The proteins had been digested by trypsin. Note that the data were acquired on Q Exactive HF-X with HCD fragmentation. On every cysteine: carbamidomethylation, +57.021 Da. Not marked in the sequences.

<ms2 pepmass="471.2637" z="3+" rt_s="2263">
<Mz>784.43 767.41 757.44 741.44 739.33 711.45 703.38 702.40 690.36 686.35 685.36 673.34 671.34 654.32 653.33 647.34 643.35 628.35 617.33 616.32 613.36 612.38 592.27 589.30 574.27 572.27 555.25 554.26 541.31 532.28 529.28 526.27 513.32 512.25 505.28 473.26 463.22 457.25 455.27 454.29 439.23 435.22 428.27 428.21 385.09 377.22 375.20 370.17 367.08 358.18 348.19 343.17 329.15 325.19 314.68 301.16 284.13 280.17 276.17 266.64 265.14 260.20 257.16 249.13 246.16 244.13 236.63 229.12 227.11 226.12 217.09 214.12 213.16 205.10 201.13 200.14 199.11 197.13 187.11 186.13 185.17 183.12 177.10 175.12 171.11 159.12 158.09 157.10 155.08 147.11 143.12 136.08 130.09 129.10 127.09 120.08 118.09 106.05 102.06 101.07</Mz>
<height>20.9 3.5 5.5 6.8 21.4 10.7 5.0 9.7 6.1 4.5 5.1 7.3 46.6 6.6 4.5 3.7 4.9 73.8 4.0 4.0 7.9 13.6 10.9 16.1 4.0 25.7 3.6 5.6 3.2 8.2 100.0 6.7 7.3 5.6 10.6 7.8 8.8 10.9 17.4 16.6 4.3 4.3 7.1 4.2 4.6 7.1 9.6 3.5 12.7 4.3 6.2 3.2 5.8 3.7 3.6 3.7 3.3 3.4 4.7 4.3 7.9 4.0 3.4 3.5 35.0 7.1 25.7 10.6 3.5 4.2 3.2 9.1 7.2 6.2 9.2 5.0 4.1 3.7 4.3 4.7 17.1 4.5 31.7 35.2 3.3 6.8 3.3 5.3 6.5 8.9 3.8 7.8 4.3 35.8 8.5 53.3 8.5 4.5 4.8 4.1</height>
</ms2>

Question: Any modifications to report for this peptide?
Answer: Negative.

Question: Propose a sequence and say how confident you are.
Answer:
1. DKNVDVIVGPEAR (secure)

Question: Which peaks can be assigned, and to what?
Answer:
102.06,immonium E
127.09,int(GP-CO)
129.10,int(VG-CO)
155.08,int(GP)
157.10,int(VG)
158.09,y1-NH3+
175.12,y1+
185.17,int(VI-CO)
186.13,int(NV-CO)
213.16,int(VI)
214.12,int(NV)
226.12,b2-H2O+
227.11,b2-NH3+
236.63,y4++
244.13,b2+
246.16,y2+
265.14,y5++
284.13,int(GPE)
314.68,y6++
329.15,int(NVD)
358.18,b3+
375.20,y3+
439.23,b4-H2O+
457.25,b4+
512.25,y5-NH3+
529.28,y5+
554.26,b5-H2O+
555.25,b5-NH3+
572.27,b5+
628.35,y6+
643.35,a6+
653.33,b6-H2O+
654.32,b6-NH3+
671.34,b6+
741.44,y7+
767.41,b7-NH3+
784.43,b7+
Probably mixed in: GFFEDSNK (2+, m/z 472.22): y1+ 147.11, b2+ 205.10, y3+ 348.19, y4+ 463.22, y5+ 592.27, y6+ 739.33